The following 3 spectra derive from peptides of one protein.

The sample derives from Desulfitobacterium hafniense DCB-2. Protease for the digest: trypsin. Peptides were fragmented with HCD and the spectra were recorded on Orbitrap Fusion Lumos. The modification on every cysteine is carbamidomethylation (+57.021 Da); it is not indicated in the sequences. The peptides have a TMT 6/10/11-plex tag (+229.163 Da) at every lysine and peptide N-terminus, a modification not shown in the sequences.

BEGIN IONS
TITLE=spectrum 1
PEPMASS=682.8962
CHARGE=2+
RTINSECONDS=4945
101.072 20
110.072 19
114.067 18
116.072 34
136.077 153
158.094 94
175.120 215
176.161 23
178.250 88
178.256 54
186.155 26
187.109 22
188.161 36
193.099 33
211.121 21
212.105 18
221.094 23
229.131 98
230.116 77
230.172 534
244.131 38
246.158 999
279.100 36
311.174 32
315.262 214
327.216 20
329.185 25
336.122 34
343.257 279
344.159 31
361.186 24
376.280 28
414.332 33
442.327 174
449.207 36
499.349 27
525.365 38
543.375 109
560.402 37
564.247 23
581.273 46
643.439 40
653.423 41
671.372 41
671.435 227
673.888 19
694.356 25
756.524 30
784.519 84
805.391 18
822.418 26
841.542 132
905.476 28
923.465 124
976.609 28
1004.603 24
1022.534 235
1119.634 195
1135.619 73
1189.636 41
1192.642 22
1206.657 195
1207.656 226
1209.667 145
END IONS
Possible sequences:
- IVTQLGYDAR, probability 0.99
Annotated peaks: 101.072 -> Imm-Q; 136.077 -> Imm-Y; 158.094 -> y_1-NH3; 175.120 -> y_1; 193.099 -> internal GY-CO; 212.105 -> internal TQ-H2O; 221.094 -> internal GY; 229.131 -> y_2-NH3; 230.116 -> internal TQ; 230.172 -> tag ion; 246.158 -> y_2; 279.100 -> internal YD; 311.174 -> internal VTQ-H2O; 315.262 -> a_1; 329.185 -> internal VTQ; 336.122 -> internal GYD; 343.257 -> b_1; 344.159 -> y_3-NH3; 361.186 -> y_3; 414.332 -> a_2; 442.327 -> b_2; 449.207 -> internal LGYD; 525.365 -> b_3-H2O; 543.375 -> b_3; 564.247 -> y_5-NH3; 581.273 -> y_5; 643.439 -> a_4; 653.423 -> b_4-H2O; 671.435 -> b_4; 673.888 -> prec-H2O++; 694.356 -> y_6; 756.524 -> a_5; 784.519 -> b_5; 805.391 -> y_7-NH3; 822.418 -> y_7; 841.542 -> b_6; 923.465 -> y_8; 976.609 -> a_7; 1004.603 -> b_7; 1022.534 -> y_9; 1119.634 -> b_8

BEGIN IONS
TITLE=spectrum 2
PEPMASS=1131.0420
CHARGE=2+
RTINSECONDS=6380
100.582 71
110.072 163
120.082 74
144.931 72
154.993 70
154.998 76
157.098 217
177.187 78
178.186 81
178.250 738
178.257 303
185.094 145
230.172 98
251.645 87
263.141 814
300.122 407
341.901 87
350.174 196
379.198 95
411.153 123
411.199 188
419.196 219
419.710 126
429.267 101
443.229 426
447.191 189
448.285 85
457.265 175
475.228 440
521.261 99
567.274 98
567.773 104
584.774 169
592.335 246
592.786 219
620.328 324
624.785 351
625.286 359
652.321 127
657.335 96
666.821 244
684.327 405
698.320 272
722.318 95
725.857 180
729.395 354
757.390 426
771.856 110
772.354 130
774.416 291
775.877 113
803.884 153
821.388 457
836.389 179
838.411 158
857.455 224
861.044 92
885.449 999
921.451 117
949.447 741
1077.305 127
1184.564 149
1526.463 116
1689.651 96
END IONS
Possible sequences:
- GM[+15.9949]SYHQPSDFFAGAAVSPF, probability 0.98
Annotated peaks: 110.072 -> Imm-H; 120.082 -> Imm-F; 230.172 -> tag ion; 263.141 -> y_2; 300.122 -> internal PSD; 350.174 -> y_3; 447.191 -> internal PSDF; 457.265 -> b_3-CH4SO; 521.261 -> b_3; 620.328 -> b_4-CH4SO; 624.785 -> b_9++; 625.286 -> b_9++ isotope; 684.327 -> b_4; 698.320 -> b_10++; 757.390 -> b_5-CH4SO; 771.856 -> b_11++; 772.354 -> b_11++ isotope; 821.388 -> b_5; 885.449 -> b_6-CH4SO; 921.451 -> a_6; 949.447 -> b_6; 1184.564 -> b_9-CH4SO

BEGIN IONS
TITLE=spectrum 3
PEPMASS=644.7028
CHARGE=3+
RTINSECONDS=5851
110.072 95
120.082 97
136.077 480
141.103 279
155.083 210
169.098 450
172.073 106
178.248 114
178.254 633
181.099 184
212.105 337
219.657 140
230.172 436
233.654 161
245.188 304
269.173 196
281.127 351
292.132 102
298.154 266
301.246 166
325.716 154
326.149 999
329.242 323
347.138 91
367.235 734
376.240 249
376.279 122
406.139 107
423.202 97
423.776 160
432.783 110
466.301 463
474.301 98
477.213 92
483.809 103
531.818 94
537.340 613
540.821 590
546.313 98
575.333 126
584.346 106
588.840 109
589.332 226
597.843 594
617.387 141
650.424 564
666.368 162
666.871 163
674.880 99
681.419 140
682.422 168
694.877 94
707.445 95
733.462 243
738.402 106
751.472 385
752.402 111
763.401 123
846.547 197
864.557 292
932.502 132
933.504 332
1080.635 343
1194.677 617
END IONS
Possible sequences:
- VHALTITDNPGGNPAIL, probability 0.99
Annotated peaks: 110.072 -> Imm-H; 141.103 -> internal PA-CO; 155.083 -> internal PG; 169.098 -> internal PA; 172.073 -> internal GN; 212.105 -> internal NP; 230.172 -> tag ion; 233.654 -> b_2++; 245.188 -> y_2; 269.173 -> b_3++; 301.246 -> a_1; 325.716 -> b_4++; 326.149 -> internal NPGG; 329.242 -> b_1; 367.235 -> b_5-H2O++; 376.240 -> b_5++; 423.202 -> internal PGGNP; 423.776 -> b_6-H2O++; 432.783 -> b_6++; 466.301 -> b_2; 474.301 -> b_7-H2O++; 531.818 -> b_8-H2O++; 537.340 -> b_3; 540.821 -> b_8++; 584.346 -> y_6; 588.840 -> b_9-H2O++; 589.332 -> b_9-NH3++; 597.843 -> b_9++; 650.424 -> b_4; 666.368 -> b_11-NH3++; 666.871 -> b_11-NH3++ isotope; 674.880 -> b_11++; 694.877 -> b_12-NH3++; 733.462 -> b_5-H2O; 751.472 -> b_5; 846.547 -> b_6-H2O; 864.557 -> b_6; 1080.635 -> b_8; 1194.677 -> b_9

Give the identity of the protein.
Methylenetetrahydrofolate reductase (Dhaf_0077, B8FY41).

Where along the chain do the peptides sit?
VHALTITDNPGGNPAIL (48-64), GMSYHQPSDFFAGAAVSPF (153-171), IVTQLGYDAR (196-205).

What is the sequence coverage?
They account for 46 of the protein's 523 residues (9%).